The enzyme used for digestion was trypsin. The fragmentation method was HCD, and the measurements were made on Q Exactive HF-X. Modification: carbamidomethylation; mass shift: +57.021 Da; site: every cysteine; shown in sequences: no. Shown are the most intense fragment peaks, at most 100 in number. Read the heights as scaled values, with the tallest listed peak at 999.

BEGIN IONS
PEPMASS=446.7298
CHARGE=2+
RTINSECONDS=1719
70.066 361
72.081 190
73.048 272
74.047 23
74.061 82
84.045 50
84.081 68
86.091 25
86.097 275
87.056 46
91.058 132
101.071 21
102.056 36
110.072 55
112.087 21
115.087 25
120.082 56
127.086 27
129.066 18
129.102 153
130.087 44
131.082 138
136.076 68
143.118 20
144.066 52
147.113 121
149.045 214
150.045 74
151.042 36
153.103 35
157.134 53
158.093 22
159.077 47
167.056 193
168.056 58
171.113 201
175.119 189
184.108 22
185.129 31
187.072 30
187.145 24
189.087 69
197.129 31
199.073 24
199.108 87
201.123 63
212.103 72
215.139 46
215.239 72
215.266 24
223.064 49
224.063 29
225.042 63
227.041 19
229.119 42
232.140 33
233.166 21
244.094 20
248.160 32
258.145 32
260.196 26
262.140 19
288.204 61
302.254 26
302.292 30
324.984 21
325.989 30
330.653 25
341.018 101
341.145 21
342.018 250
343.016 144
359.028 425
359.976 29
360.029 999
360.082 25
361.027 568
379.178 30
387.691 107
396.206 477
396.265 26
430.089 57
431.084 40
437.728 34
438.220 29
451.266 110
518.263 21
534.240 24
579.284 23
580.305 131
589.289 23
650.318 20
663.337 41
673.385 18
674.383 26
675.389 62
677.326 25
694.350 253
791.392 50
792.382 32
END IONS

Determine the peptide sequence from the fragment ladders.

With a charge of 2+, the precursor at m/z 446.7298 amounts to 891.445 Da as a neutral molecule.

We read the y series from the C-terminus, starting from water plus a proton (19.018):
y1 175.119: +156.101 = R
y2 288.204: +113.085 = L/I
y3 451.266: +163.062 = Y
y4 580.305: +129.039 = E
y5 694.350: +114.045 = N
What is left from the last y ion to MH+: 198.10 = perhaps P + T (order unknown)

Result: [198.10 Da]NEYLR, incomplete where a mass is shown. L stands for leucine or isoleucine, which have the same mass.

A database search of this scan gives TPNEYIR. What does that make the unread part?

TP weighs 198.100, for the gap of 198.10.
Peptide mass: 891.445 Da (calculated).

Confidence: near certain
What each peak is: y6++ = 396.206; P immonium = 70.066; L/I immonium = 86.097; y5 = 694.350; a2 = 171.113; y1 = 175.119; y4 = 580.305; y3 = 451.266; y6-NH3++ = 387.691; b2 = 199.108; a1 = 74.061; Y immonium = 136.076; y2 = 288.204; E-H2O immonium = 84.045; N immonium = 87.056; E immonium = 102.056; p-H2O++ = 437.728; p-NH3++ = 438.220; y5-NH3 = 677.326; y1-NH3 = 158.093; PNE internal = 341.145; R-NH3 immonium = 112.087